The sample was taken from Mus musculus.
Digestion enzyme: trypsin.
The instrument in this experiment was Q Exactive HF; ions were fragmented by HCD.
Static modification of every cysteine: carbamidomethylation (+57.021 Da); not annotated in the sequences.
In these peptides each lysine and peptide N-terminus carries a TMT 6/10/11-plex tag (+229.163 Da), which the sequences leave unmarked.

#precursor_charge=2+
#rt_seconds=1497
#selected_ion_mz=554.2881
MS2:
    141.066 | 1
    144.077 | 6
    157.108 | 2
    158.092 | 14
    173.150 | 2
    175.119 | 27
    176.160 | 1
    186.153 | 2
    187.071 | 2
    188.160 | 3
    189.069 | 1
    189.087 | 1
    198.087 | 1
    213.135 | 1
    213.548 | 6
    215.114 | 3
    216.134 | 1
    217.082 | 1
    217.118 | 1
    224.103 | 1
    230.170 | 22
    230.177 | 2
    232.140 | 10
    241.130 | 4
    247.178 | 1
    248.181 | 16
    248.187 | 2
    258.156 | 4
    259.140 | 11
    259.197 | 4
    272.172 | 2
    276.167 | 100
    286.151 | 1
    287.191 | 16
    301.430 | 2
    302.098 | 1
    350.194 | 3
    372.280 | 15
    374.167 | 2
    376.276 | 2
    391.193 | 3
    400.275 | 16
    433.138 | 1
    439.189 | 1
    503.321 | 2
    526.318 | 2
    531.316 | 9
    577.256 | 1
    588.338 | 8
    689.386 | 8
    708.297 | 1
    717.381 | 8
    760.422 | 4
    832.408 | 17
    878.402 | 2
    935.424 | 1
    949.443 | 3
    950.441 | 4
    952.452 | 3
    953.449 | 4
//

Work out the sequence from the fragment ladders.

Precursor (2+) at m/z 554.2881: neutral mass 1106.562 Da.

Take water plus a proton (19.018) as the start and read the y series from the C-terminus:
y1 175.119: +156.101 = R
y2 276.167: +101.048 = T
y3 391.193: +115.026 = D
y 577.256: +186.063 = possibly W, or A + D, or E + G (order not shown)
y 708.297: +131.041 = M
What remains between the final y ion and the whole peptide (MH+)? 399.27 = possibly A + V, or G + L/I, after taking off the terminal +229.16 (order not shown)

Stepping through the b ions from the N-terminus, beginning from a proton (1.007):
b1 287.191: +286.184 = G with the terminal +229.16
b2 400.275: +113.084 = L/I
b3 531.316: +131.041 = M
b4 588.338: +57.022 = G
b5 717.381: +129.043 = E
b6 832.408: +115.027 = D
From the last b ion to the whole peptide (MH+ - H2O): 257.15 = possibly R + T (order not shown)

We match the spectrum to GIMGEDTR, calculated mass 1106.559 Da. The mass differences alone cannot distinguish L from I.

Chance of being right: 0.99
Annotation: {"157.108": "y1-H2O", "158.092": "y1-NH3", "175.119": "y1", "187.071": "GE internal", "189.069": "MG internal", "189.087": "DT-CO internal", "217.082": "DT internal", "230.170": "whole tag", "258.156": "y2-H2O", "259.140": "y2-NH3", "259.197": "a1", "276.167": "y2", "287.191": "b1", "302.098": "GED internal", "372.280": "a2", "374.167": "y3-NH3", "391.193": "y3", "400.275": "b2", "433.138": "MGED internal", "503.321": "a3", "531.316": "b3", "577.256": "y5", "588.338": "b4", "689.386": "a5", "708.297": "y6", "717.381": "b5", "832.408": "b6"}